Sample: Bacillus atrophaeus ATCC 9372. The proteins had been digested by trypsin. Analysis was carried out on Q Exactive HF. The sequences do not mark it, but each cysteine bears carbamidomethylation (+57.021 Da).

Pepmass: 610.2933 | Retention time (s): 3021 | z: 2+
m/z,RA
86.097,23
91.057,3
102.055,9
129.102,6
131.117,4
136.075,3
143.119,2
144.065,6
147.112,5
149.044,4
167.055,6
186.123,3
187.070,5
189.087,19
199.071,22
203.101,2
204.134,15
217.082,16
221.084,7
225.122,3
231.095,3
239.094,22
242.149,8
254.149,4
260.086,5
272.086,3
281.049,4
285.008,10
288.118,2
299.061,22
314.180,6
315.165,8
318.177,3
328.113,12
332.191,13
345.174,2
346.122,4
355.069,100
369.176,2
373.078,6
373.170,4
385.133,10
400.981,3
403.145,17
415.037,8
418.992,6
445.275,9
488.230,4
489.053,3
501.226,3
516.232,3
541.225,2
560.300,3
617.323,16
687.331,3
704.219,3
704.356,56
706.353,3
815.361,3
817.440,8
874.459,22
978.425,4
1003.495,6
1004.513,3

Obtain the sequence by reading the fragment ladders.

The 2+ precursor at m/z 610.2933 corresponds to a neutral mass of 1218.572 Da.

y series, read from the C-terminus, beginning at water plus a proton (19.018):
y1 147.112: +128.094 = K
y2 204.134: +57.022 = G
y3 332.191: +128.057 = Q
y4 445.275: +113.084 = L/I
y5 560.300: +115.025 = D
y6 617.323: +57.023 = G
y7 704.356: +87.033 = S
y8 817.440: +113.084 = L/I
y9 874.459: +57.019 = G
y10 1003.495: +129.036 = E
What is left from the last y ion to MH+: 216.08 = a gap (could be D + T, or E + S, in either order)

The b ladder begins at 1.007 (a proton) and is read from the N-terminus:
b2 217.082: +216.075 = a gap (could be D + T, or E + S, in either order)
b3 346.122: +129.040 = E
b4 403.145: +57.023 = G
b5 516.232: +113.087 = L/I

These singly charged ions give only part of the sequence: {216.075}EGLSGDLQGK. Each L may be isoleucine.

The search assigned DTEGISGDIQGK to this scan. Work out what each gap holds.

Gap 216.075 -> DT (216.075)
The whole peptide comes to 1218.573 Da, against 1218.572 measured.

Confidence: secure
Annotated peaks:
mz,ion
147.112,y1
204.134,y2
332.191,y3
445.275,y4
560.300,y5
617.323,y6
704.356,y7
817.440,y8
874.459,y9
1003.495,y10
217.082,b2
346.122,b3
403.145,b4
516.232,b5
129.102,y1-H2O
186.123,y2-H2O
314.180,y3-H2O
315.165,y3-NH3
687.331,y7-NH3
199.071,b2-H2O
328.113,b3-H2O
385.133,b4-H2O
189.087,a2
488.230,a5
187.070,internal-EG
203.101,internal-TE-CO
231.095,internal-TE
242.149,internal-IQ
260.086,internal-SGD
288.118,internal-TEG
373.170,internal-ISGD
86.097,Imm-L/I
102.055,Imm-E